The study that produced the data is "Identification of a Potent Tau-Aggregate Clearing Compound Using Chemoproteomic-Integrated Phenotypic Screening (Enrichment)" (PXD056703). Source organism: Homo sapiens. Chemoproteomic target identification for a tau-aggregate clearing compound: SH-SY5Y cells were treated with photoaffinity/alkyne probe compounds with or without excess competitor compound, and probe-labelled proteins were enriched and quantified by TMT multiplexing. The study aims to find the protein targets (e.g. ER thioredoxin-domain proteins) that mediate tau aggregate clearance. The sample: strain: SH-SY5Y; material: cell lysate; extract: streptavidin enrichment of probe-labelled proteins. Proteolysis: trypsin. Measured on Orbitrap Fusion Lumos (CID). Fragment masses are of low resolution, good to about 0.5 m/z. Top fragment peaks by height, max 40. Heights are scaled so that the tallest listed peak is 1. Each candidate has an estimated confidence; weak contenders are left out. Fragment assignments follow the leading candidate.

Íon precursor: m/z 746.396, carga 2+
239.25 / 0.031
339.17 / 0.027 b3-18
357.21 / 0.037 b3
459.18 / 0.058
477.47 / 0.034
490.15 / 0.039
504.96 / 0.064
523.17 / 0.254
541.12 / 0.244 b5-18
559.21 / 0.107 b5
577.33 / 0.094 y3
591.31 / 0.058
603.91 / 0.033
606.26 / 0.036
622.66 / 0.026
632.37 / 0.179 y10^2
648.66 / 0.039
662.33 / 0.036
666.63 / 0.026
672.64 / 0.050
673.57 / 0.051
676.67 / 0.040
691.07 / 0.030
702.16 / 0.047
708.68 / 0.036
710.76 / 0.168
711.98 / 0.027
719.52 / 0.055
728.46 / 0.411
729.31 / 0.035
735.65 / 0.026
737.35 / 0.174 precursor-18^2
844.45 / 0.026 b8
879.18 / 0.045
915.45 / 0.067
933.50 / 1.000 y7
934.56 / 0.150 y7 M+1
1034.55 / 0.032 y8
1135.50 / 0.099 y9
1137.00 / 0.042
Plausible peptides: {"EVQTTPSTASNK(+229.16)": 0.99}
Mods: a TMT 6/10/11-plex tag on K12
Elemental formula: C59[13C]4H107N16[15N]O24
Calculated mass: 1490.7779 Da
Intensity explained: 54%
Cleavages seen: 6 of 11
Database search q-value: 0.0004